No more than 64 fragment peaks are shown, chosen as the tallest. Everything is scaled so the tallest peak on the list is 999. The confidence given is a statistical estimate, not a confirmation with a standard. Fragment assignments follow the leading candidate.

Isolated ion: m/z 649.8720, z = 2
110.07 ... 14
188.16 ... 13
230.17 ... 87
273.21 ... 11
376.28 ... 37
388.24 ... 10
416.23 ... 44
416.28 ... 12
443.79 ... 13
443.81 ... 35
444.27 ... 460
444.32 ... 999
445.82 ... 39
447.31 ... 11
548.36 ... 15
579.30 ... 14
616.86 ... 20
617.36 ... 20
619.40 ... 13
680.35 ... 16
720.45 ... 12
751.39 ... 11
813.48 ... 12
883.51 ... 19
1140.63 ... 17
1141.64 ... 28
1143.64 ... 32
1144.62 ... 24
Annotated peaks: 376.28: y1+ +K(+229.16), 447.31: y2+ +A, 548.36: y3+ +T, 619.40: y4+ +A, 720.45: y5+ +T, 883.51: y6+ +Y, 416.23: b2+ +(+229.16)-AD, 579.30: b3+ +Y, 680.35: b4+ +T, 751.39: b5+ +A, 273.21: a1+, 388.24: a2+, 230.17: cleaved tag
Leading candidate: (+229.16)-ADYTATAK(+229.16)
Est. probability: 0.90
Close rivals: none
Formula: C52[13C]8H97N11[15N]2O18; Monoisotopic mass: 1297.7284 Da; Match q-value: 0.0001; Protein match: Neural proliferation differentiation and control protein 1 (Npdc1, F7EWX9); Precursor neutral mass: 1297.729 Da

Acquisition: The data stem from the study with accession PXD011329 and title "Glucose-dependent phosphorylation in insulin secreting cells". Derived from Rattus norvegicus. Protease for the digest: trypsin. The mass spectrometer was LTQ Orbitrap Elite.